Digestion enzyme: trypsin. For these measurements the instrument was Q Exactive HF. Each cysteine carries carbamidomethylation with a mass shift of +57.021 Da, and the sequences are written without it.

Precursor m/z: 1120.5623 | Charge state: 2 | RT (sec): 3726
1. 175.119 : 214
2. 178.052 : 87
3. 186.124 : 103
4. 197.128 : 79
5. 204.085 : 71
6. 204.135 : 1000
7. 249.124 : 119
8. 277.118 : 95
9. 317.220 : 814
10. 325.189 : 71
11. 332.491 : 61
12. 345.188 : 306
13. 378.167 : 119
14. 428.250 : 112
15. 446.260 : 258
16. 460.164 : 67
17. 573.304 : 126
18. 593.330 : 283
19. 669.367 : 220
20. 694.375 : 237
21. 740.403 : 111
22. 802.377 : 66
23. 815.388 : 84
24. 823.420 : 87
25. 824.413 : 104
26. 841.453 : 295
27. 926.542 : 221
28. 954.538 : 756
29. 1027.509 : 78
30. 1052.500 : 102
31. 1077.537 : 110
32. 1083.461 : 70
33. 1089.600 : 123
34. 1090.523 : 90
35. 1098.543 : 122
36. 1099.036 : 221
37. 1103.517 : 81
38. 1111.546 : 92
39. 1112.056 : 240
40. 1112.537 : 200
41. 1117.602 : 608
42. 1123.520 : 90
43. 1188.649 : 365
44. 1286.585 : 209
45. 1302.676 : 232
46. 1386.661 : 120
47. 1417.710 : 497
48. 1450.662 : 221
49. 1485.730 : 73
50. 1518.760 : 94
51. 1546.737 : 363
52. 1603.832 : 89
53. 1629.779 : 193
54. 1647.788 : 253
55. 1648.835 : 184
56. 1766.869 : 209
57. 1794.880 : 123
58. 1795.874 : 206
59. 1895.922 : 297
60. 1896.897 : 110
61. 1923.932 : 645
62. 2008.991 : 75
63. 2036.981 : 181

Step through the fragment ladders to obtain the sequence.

For the precursor at m/z 1120.5623 in charge state 2+, the neutral mass is 2239.110 Da.

y-ion series, C-terminus onward, starting at 19.018 (water plus a proton):
y2 204.135: +185.117 = a gap (could be G + K, in either order)
y3 317.220: +113.085 = L/I
y4 446.260: +129.040 = E
y5 593.330: +147.070 = F
y6 694.375: +101.045 = T
y7 823.420: +129.045 = E
y9 1052.500: +229.080 = a gap (could be D + N, in either order)
y10 1123.520: +71.020 = A
y11 1286.585: +163.065 = Y
y? 1895.922: +609.337 = a stretch that the mass alone does not identify
From the final y ion to the whole peptide (MH+): 344.20 = a stretch that the mass alone does not identify

With a proton (1.007) as the starting point, the b ladder from the N-terminus reads:
b? 345.188: +344.181 = a stretch that the mass alone does not identify
b? 669.367: +324.179 = a stretch that the mass alone does not identify
b? 740.403: +71.036 = A
b? 841.453: +101.050 = T
b? 954.538: +113.085 = L/I
b? 1117.602: +163.064 = Y
b? 1188.649: +71.047 = A
b? 1302.676: +114.027 = N
b? 1417.710: +115.034 = D
b? 1546.737: +129.027 = E
b? 1647.788: +101.051 = T
b? 2036.981: +389.193 = a stretch that the mass alone does not identify
Step from the final b ion to the whole peptide (MH+ - H2O): 185.13 = a gap (could be G + K, in either order)

Partial sequence: [344.181][324.179]ATLYANDETFEL[185.117]. Mass does not tell L from I, so L stands for either.

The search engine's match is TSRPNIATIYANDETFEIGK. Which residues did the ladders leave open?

Gap 344.181 -> TSR (344.181)
Gap 324.179 -> PNI (324.180)
Gap 185.117 -> GK (185.116)
Whole peptide: calculated 2239.112 Da, measured 2239.110.

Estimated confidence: confident
Assigned peaks: y(2) (204.135), y(3) (317.220), y(4) (446.260), y(5) (593.330), y(6) (694.375), y(7) (823.420), y(9) (1052.500), y(10) (1123.520), y(11) (1286.585), y(17) (1895.922), b(3) (345.188), b(6) (669.367), b(7) (740.403), b(8) (841.453), b(9) (954.538), b(10) (1117.602), b(11) (1188.649), b(12) (1302.676), b(13) (1417.710), b(14) (1546.737), b(15) (1647.788), b(15)²⁺ (824.413), b(16) (1794.880), b(17) (1923.932), b(18) (2036.981), y(2)-H2O (186.124), y(4)-H2O (428.250), b(15)-H2O (1629.779), b(15)-H2O²⁺ (815.388), a(9) (926.542), a(10) (1089.600), a(14) (1518.760), a(16) (1766.869), a(18) (2008.991), parent-H2O²⁺ (1111.546), parent-NH3²⁺ (1112.056), TF internal (249.124), FE internal (277.118), PNI internal (325.189), ETF internal (378.167), b(16) 13C (1795.874)